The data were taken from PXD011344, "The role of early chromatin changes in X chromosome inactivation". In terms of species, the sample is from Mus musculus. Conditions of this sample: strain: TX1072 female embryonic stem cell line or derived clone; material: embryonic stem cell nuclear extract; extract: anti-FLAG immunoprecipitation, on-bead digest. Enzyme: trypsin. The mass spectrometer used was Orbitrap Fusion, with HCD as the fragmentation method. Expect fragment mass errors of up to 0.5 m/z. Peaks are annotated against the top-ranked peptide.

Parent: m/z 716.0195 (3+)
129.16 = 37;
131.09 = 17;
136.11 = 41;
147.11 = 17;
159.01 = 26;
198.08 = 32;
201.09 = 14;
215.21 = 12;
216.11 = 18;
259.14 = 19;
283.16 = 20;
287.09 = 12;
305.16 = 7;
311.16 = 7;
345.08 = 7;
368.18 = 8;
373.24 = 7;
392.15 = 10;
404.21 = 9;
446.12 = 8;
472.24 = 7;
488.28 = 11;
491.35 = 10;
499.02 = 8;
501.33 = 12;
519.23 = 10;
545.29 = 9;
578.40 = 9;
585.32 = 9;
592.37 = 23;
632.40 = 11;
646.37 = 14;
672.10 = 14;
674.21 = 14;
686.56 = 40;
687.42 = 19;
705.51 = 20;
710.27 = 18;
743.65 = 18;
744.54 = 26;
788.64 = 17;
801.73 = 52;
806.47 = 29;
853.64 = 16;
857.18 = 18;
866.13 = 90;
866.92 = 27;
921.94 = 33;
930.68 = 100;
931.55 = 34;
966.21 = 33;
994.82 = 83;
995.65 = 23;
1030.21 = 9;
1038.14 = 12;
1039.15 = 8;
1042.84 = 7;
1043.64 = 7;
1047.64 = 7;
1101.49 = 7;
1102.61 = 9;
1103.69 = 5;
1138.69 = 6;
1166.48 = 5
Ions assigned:
* 147.11 = y1 +K
* 373.24 = y3 +LI
* 501.33 = y5 +GA
* 1042.84 = y9
* 578.40 = y10^2 +L
* 686.56 = y12^2 +SE
* 801.73 = y14^2 +DD
* 866.13 = y15^2 +E
* 930.68 = y16^2 +E
* 966.21 = y17^2 +A
* 994.82 = y18^2 +G
* 1038.14 = y19^2 +S
* 216.11 = b3 +ASG
* 287.09 = b4 +A
* 545.29 = b6 +EE
* 129.16 = y1-H2O
* 1138.69 = y10-NH3
* 198.08 = b3-H2O
* 131.09 = a2
* 259.14 = a4
* 710.27 = p-H2O^3
Candidate sequences:
#1 ASGAEEDDSELQRAWGALIK (0.99)
Share of listed intensity explained: 50%
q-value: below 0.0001
Protein match: Nuclear cap-binding protein subunit 3 (Ncbp3, Q8BZR9)
Residues: 562-581
Taxon: Mus musculus
Observed mass: 2145.037 Da
Residues the ladder does not order: S9-E10, Q12-W15, G16-A17